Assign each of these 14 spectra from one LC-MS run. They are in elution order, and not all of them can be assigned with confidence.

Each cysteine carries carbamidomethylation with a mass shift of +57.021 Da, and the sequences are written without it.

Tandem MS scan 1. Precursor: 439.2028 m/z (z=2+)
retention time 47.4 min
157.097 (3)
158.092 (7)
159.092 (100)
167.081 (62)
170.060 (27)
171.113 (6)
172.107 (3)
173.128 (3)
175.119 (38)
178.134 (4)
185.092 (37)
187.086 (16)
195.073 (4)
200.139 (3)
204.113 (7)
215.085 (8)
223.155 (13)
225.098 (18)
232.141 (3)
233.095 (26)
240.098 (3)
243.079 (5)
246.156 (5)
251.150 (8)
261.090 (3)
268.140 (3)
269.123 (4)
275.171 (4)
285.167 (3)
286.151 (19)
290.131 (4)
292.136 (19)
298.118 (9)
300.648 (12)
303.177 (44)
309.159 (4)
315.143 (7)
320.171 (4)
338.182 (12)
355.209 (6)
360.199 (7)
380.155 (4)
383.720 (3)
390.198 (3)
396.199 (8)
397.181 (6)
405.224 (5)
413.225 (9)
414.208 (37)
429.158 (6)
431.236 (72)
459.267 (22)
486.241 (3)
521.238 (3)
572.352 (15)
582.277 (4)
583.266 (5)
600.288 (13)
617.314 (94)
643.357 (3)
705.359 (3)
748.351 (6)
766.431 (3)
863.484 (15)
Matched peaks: -
Top hit: no reliable match
Some peaks fit a peptide that may have been co-isolated: ISHIPGHIVQGR (3+, m/z 438.59): y1 175.12, y2 232.14, b3 338.18, y3 360.20, y4 459.27, y5 572.35, y7 766.43, y8 863.48

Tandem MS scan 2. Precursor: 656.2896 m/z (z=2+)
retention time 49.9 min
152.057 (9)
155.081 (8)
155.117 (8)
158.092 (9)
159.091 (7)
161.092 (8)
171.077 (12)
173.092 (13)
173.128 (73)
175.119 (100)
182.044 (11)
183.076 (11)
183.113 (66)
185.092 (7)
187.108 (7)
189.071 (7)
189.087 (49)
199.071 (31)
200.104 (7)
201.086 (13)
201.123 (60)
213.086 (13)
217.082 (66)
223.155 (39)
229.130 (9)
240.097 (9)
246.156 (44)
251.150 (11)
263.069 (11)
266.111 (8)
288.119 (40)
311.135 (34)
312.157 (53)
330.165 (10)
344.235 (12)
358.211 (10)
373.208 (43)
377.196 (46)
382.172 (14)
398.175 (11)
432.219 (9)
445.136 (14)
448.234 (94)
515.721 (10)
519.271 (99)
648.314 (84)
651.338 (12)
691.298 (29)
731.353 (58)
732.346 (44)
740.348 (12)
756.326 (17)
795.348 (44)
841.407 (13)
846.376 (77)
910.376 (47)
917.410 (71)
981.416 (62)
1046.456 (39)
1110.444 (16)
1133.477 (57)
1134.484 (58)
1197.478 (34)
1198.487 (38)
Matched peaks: -
Top hit: unidentified

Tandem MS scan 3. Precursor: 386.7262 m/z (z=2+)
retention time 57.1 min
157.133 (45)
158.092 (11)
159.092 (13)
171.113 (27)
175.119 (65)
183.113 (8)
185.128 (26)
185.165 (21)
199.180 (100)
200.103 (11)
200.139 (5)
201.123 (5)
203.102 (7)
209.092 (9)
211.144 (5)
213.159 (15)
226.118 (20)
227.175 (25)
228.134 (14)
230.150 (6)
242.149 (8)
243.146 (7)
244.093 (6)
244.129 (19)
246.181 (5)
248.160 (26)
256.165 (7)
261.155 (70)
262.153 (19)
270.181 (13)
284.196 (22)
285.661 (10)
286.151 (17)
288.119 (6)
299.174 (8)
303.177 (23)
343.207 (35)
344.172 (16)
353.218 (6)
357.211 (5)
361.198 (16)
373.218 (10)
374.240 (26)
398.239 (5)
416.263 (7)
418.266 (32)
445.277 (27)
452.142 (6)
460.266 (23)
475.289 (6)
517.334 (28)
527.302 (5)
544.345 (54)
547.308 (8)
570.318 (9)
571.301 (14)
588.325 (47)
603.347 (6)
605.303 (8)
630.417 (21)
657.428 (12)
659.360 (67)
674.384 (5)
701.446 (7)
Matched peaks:
157.13,a2
158.09,y1-NH3
175.12,y1
185.13,b2
285.66,y5-H2O++
286.15,y3-NH3
303.18,y3
527.30,b5
570.32,y5-H2O
571.30,y5-NH3
588.33,y5
659.36,y6
Top hit: LAERGAR [fair]

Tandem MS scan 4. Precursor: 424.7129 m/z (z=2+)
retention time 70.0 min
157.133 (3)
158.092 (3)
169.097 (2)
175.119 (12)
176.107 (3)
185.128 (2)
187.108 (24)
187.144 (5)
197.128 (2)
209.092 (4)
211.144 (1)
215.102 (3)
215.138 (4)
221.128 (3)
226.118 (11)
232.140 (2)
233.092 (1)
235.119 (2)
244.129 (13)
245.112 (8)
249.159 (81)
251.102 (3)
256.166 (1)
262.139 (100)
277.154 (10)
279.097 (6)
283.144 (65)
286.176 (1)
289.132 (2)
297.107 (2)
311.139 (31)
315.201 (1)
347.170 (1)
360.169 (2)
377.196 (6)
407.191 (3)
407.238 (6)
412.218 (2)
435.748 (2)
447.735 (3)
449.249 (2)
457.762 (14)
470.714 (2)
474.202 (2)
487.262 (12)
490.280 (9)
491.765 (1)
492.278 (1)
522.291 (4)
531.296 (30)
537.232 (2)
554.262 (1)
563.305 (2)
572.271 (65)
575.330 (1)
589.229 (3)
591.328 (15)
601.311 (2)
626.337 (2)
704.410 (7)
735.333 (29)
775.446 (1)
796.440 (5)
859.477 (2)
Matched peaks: -
Top hit: not identified

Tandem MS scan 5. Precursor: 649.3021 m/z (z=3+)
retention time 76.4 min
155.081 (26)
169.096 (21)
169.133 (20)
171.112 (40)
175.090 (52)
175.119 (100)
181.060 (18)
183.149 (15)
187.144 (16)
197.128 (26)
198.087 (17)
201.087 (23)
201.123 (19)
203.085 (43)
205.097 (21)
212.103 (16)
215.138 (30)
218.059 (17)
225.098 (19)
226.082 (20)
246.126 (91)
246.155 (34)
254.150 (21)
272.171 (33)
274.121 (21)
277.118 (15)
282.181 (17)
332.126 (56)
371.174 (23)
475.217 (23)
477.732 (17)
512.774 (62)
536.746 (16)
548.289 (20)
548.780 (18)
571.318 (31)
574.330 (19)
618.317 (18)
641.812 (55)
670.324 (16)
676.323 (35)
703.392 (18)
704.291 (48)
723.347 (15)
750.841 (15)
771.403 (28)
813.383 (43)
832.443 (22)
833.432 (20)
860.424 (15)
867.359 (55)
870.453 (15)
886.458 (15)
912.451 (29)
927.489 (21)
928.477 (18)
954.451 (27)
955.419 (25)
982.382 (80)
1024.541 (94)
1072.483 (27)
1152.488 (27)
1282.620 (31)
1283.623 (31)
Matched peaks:
175.09,a2
175.12,y1
203.09,b2
332.13,b3
750.84,b12++
Top hit: MAEVHSRTYYDFRDR [tentative]

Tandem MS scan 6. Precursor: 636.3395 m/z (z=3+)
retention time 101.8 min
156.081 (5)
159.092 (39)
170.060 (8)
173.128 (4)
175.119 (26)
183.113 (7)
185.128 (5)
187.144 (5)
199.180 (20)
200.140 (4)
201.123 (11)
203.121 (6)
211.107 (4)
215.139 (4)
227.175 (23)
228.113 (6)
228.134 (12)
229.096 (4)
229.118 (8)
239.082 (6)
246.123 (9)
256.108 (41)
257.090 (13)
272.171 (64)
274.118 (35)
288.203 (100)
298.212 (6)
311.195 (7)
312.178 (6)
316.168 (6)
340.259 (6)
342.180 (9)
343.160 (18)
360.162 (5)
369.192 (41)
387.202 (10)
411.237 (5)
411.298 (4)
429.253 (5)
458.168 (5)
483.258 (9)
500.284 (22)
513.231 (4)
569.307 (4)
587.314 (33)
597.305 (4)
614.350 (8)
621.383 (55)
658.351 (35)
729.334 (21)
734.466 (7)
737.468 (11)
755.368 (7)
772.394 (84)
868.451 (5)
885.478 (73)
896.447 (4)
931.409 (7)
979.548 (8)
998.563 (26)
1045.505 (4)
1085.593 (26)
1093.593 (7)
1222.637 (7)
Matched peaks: -
Top hit: no reliable match
Some peaks fit a peptide that may have been co-isolated: LNDIMVENGGMIPLVHR (3+, m/z 636.67): y1 175.12, b2 228.13, y2 312.18, b3 343.16, y5 621.38, y6 734.47, y9 979.55, y10 1093.59, y11 1222.64

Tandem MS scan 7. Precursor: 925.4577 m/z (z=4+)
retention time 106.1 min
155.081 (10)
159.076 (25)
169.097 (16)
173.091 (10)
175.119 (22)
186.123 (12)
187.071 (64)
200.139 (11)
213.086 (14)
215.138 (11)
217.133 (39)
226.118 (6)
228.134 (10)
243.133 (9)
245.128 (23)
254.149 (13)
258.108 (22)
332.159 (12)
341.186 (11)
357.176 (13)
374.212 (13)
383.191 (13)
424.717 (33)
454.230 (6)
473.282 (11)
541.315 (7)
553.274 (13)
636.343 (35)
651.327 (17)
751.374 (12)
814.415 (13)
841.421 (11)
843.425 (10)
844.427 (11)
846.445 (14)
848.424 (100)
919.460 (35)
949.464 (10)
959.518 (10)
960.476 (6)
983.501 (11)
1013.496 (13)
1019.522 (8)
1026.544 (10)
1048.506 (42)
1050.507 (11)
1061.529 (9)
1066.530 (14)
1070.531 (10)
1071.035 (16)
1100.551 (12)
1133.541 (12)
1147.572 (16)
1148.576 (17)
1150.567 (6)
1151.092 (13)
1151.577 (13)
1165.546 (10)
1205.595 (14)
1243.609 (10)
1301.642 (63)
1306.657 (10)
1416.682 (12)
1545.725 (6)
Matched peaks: -
Top hit: unidentified

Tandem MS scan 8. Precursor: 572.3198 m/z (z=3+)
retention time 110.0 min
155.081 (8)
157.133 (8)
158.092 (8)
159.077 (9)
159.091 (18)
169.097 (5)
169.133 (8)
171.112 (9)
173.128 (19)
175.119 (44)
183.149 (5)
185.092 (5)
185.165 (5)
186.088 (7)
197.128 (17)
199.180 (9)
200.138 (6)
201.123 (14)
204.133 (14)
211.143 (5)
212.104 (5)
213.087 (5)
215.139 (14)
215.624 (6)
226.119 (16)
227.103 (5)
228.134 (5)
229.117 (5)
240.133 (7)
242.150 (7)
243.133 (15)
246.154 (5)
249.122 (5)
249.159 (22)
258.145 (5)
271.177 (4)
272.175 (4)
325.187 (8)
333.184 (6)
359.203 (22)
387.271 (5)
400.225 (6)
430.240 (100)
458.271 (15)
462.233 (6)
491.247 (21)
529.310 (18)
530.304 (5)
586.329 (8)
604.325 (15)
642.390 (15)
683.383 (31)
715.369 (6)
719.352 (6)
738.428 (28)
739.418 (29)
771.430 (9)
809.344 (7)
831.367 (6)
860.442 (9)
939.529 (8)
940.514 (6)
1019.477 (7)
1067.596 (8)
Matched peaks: -
Top hit: unassigned

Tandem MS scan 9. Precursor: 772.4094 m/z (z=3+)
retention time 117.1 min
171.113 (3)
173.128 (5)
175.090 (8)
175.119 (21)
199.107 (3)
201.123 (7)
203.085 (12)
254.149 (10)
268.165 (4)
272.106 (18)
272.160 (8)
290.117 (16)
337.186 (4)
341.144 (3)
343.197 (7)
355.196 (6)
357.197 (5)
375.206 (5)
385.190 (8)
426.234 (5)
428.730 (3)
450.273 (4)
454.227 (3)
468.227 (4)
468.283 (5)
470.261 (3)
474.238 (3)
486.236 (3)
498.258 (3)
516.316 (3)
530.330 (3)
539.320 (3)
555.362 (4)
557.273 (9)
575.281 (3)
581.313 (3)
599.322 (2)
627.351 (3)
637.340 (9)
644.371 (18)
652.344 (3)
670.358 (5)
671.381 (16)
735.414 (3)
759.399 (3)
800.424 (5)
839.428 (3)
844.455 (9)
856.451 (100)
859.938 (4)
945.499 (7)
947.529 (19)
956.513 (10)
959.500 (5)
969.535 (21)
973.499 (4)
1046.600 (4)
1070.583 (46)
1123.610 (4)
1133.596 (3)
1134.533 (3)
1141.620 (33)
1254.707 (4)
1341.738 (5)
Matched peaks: -
Top hit: no reliable match
Some peaks fit a peptide that may have been co-isolated: MASLATLPDQLLDR (2+, m/z 772.41): y1 175.12, b2 203.09, b3 290.12, b5 474.24, y4 516.32, b6 575.28, y5 644.37, y6 759.40, y7 856.45, y8 969.54, y9 1070.58, y10 1141.62, y11 1254.71, y12 1341.74

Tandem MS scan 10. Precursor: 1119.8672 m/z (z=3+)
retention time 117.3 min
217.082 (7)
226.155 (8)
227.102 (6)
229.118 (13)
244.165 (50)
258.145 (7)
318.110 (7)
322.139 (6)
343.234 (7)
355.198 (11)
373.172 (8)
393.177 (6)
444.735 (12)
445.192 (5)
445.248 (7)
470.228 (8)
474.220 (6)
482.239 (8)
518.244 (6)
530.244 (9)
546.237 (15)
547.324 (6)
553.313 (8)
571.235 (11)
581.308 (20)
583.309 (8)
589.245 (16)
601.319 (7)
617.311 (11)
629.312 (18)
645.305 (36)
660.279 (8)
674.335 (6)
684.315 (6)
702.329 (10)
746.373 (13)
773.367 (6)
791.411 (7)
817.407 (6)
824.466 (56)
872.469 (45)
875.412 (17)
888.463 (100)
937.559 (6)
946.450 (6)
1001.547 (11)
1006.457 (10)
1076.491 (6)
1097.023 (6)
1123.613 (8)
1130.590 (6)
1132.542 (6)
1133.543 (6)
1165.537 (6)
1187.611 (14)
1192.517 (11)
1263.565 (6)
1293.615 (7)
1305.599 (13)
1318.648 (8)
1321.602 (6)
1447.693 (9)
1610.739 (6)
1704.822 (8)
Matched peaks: -
Top hit: no confident match

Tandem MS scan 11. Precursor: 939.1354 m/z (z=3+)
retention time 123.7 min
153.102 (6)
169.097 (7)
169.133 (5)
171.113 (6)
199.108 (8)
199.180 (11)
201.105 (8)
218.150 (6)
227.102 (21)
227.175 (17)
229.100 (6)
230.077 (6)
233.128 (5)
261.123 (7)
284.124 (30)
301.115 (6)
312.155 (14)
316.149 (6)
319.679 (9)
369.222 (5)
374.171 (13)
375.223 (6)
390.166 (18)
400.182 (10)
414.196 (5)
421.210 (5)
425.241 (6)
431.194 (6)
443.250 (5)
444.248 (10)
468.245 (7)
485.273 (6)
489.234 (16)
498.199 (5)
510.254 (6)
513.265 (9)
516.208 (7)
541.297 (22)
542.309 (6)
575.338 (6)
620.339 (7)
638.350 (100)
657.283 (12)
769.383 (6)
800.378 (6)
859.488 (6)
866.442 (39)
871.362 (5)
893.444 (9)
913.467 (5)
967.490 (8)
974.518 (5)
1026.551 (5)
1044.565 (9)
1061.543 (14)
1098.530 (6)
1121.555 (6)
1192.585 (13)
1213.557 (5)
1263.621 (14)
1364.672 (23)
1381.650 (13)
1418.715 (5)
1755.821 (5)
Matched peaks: -
Top hit: unknown

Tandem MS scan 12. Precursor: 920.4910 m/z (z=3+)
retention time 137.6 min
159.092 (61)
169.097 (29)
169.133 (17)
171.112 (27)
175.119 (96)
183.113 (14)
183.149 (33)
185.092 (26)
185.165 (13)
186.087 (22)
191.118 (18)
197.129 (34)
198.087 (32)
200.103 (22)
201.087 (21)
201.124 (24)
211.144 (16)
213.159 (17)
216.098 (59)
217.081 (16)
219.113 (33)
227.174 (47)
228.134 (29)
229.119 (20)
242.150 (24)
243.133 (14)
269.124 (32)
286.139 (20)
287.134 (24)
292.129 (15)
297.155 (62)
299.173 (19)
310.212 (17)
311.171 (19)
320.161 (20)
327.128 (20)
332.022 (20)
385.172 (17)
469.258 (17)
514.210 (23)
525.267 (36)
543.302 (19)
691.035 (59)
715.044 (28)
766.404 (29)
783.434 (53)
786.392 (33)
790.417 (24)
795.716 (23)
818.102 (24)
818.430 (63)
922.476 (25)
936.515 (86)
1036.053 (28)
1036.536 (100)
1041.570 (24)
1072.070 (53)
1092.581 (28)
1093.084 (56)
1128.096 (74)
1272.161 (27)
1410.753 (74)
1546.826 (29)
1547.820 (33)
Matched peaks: -
Top hit: no peptide assigned

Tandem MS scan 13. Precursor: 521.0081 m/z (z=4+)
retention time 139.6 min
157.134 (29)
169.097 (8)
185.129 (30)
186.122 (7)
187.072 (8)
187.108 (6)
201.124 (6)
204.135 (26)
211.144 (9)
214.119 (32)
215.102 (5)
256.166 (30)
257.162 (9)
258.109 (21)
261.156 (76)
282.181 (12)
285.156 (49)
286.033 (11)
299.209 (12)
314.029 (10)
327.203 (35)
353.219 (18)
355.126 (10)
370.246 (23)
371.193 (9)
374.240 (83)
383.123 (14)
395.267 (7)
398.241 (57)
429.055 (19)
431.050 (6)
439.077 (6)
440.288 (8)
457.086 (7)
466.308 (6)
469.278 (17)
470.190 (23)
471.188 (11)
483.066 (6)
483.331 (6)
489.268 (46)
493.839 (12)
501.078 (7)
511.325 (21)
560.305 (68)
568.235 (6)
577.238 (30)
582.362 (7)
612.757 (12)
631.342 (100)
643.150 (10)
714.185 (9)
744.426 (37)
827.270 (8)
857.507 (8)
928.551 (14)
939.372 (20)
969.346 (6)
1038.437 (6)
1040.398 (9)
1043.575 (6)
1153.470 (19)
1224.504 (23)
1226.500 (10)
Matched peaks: -
Top hit: not identified

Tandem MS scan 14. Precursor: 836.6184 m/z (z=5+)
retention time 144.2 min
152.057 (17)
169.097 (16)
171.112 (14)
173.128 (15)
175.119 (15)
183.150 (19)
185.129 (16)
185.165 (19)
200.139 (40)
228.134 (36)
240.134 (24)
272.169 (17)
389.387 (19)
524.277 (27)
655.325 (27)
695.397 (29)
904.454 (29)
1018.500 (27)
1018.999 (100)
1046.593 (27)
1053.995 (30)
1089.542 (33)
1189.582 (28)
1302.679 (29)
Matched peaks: -
Top hit: unidentified

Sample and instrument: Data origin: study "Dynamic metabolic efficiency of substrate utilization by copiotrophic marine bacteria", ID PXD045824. The study covers Alteromonas macleodii and Ruegeria pomeroyi DSS-3. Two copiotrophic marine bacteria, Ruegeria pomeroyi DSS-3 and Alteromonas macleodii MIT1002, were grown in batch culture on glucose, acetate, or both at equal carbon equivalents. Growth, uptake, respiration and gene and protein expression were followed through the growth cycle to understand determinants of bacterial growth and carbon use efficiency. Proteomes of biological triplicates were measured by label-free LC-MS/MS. Experimental condition: strain: DSS-3; material: cells; medium: acetate. Peptides were produced with trypsin as the protease. Measurements were performed with Orbitrap Fusion as the instrument.